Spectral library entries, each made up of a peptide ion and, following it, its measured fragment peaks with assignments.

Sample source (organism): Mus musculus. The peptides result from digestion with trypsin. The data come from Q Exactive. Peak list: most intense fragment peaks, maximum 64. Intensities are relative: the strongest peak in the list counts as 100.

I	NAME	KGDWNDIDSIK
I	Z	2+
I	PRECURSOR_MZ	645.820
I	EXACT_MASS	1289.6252
# MZ  Abund  label
157.1329  14
159.0912  21  imm. W
171.1481  8
173.1277  16
175.1189  99
185.1649  11
197.1277  14
200.1027  22
201.1220  16
215.1386  62
225.1220  11
229.1167  11
242.1491  17
243.1331  53
266.1153  12
276.1665  12
286.1380  10
301.1501  12  b3+
347.2276  49  y3+
351.6852  11
406.2251  18
413.5846  42
454.7505  16
457.7278  12
458.7264  14
462.2562  44  y4+
464.2469  23
537.7664  20
579.2681  66
582.9974  21
623.6637  21
623.9919  22
637.3058  44  prec-NH3++
678.3380  51
716.3032  52  b6+
776.3478  53
804.4062  40  y7+
806.3999  90
811.4277  16
824.3741  41
826.3632  16
890.3448  18
908.4939  20
934.4597  44
937.4573  39
944.4144  62  b8+
990.4876  23  y8+
1013.4298  37  b9-H2O+
1031.4377  38  b9+
1091.5057  18
1144.5277  17  b10+
1162.5326  100  y10+
END
Certainty: near certain

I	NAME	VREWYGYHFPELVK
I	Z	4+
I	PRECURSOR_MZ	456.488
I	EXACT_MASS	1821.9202
# MZ  Abund  label
159.0914  39  imm. W
170.0596  11
173.1282  46
175.1183  13
193.0966  20
201.1230  6
227.1019  27  internal-PE
239.1498  49  b2-NH3+
246.1802  29  y2+
248.1062  49
248.1595  6
249.1596  5
256.1763  28  b2+
257.1393  16  internal-HF-CO
260.1061  27
272.1547  100
285.1339  22  internal-HF
286.1514  10  b4++
301.1292  14  internal-YH
340.1401  37
340.1869  32  internal-PEL
353.6858  26
357.2224  29  a3+
358.1503  62  internal-GYH
359.2651  13  y3+
368.1902  6  b3-NH3+
374.1704  10  internal-FPE
385.2184  59  b3+
402.2458  27
411.2602  11
435.2480  51  y7++
439.2560  18  internal-PELV
442.2395  9
444.2342  16
448.1995  5  internal-YHF
459.2666  31
472.2305  20  internal-REW
477.2237  6
487.2564  10  internal-FPEL
488.3083  12  y4+
505.2175  28  internal-GYHF
511.2300  5  internal-HFPE
527.7733  12
532.2590  13
543.3035  58  a4+
545.2900  45  y9++
546.2579  6  b8++
571.2980  97  b4+
577.3053  9
582.7350  6
582.8231  5
585.3588  77  y5+
605.3046  14
626.8167  14  y10++
640.2921  11
668.2825  12
731.3171  15
732.3112  5
732.4263  54  y6+
844.3918  23
869.4866  12  y7+
926.4561  6  a7+
943.4595  6
954.4464  14  b7+
END
Certainty: near certain